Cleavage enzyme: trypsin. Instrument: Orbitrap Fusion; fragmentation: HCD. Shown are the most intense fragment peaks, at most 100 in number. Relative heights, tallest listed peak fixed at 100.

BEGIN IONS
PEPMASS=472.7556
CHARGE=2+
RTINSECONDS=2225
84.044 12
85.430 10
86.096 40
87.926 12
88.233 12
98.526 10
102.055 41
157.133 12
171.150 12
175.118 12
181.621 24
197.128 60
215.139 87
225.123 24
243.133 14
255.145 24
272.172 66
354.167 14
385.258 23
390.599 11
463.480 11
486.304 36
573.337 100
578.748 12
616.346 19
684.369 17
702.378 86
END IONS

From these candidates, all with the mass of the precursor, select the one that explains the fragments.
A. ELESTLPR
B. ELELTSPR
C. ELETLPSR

ELESTLPR, choice A. b and y ions matched: 7 for A, 5 for B and 4 for C.

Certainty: 0.99
Marked peaks: 175.118 (y1) | 272.172 (y2) | 385.258 (y3) | 486.304 (y4) | 573.337 (y5) | 702.378 (y6) | 243.133 (b2) | 255.145 (y2-17) | 684.369 (y6-18) | 225.123 (b2-18) | 354.167 (b3-18) | 102.055 (a1) | 215.139 (a2) | 84.044 (immonium E-18) | 86.096 (immonium L/I)